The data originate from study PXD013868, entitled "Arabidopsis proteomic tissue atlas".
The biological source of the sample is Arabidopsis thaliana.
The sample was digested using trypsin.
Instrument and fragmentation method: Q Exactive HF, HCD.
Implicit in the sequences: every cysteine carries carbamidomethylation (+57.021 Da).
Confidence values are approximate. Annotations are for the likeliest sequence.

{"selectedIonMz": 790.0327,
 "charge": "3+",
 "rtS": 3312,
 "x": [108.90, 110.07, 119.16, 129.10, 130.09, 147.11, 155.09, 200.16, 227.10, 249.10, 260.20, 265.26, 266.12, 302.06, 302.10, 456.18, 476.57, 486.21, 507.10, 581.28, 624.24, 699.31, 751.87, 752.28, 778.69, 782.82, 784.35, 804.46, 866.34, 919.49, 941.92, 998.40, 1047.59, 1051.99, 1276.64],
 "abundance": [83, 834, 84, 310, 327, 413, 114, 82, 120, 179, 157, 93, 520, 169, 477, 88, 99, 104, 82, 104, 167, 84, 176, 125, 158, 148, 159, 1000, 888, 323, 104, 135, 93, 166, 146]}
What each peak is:
* 804.46 = y7
* 866.34 = b7
* 110.07 = imm. H
* 266.12 = b2
* 147.11 = y1
* 130.09 = y1-NH3
* 919.49 = y8
* 129.10 = y1-H2O
* 249.10 = b2-NH3
* 751.87 = y13(2+)
* 624.24 = b5
* 1051.99 = y18(2+)
* 784.35 = p-NH3(3+)
* 260.20 = y2
* 782.82 = b13(2+)
* 1276.64 = y11
* 998.40 = b17(2+)
* 752.28 = b6
* 227.10 = int. PE
* 1047.59 = y9
Sequences that fit:
* HQDQDQNPENDKDPYGNLLK | 99%
Formula: C99H150N30O38; Calculated monoisotopic mass: 2367.0727 Da; Mass error: +1.5 ppm; Share of listed intensity explained: 77%; Cleavages seen: 11 of 19; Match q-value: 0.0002; Observed mass: 2367.076 Da